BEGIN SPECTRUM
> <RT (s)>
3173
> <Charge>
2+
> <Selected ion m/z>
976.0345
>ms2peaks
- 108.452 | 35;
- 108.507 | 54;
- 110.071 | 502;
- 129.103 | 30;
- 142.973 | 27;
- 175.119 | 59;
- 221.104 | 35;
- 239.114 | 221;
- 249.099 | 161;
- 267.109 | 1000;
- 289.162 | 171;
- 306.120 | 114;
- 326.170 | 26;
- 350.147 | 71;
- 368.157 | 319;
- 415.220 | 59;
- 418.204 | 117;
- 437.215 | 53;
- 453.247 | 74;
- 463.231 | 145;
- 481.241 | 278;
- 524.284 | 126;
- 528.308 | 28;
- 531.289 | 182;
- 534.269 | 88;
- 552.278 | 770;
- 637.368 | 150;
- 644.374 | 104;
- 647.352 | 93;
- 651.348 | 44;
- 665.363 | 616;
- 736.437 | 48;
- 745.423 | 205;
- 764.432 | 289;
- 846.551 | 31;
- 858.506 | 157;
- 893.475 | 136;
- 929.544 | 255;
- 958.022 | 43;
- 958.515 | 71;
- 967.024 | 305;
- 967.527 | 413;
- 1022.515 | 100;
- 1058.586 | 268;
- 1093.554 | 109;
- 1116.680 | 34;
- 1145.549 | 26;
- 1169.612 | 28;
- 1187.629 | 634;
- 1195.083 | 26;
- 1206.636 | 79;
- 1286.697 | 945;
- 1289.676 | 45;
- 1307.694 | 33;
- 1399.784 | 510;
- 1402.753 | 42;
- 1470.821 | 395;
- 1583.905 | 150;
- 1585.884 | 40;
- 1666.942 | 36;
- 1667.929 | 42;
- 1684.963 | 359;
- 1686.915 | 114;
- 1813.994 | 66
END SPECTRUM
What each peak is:
y1: 175.119
y2: 289.162
y3: 418.204
y4: 531.289
y5: 644.374
y6: 745.423
y7: 858.506
y8: 929.544
y9: 1058.586
y10: 1187.629
y11: 1286.697
y12: 1399.784
y13: 1470.821
y14: 1583.905
y15: 1684.963
y16: 1813.994
b2: 267.109
b3: 368.157
b4: 481.241
b5: 552.278
b6: 665.363
b7: 764.432
b8: 893.475
b9: 1022.515
b10: 1093.554
b11: 1206.636
b12: 1307.694
y10-18: 1169.612
y15-18: 1666.942
y15-17: 1667.929
b2-18: 249.099
b3-18: 350.147
b4-18: 463.231
b5-18: 534.269
b6-18: 647.352
b12-18: 1289.676
b13-18: 1402.753
a2: 239.114
a4: 453.247
a5: 524.284
a6: 637.368
a7: 736.437
precursor-18^2+: 967.024
int. ETLA: 415.220
imm. H: 110.071
precursor-18^2+ iso1: 967.527
Putative peptide: HETLAIVEEALTIIENR
Confidence in the match: confident, 99%
Other candidates: none
Mods: none; Elemental formula: C85H143N23O29; Monoisotopic mass: 1950.0422 Da; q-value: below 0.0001; Protein match: Small ribosomal subunit protein uS7 (rps7, Q6LXI3); Species: Methanococcus maripaludis; Measured neutral mass: 1950.054 Da; Order not fixed by the main ion series: none

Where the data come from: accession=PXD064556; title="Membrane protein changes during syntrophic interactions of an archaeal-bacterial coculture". Species in the dataset: Nitratidesulfovibrio vulgaris str. Hildenborough and Methanococcus maripaludis S2. Sample details: treatment: monoculture; material: whole cells; medium: CCMA medium, anaerobic, 37 °C; time: stationary phase. Protease used: trypsin. These are HCD spectra acquired on Orbitrap Exploris 480.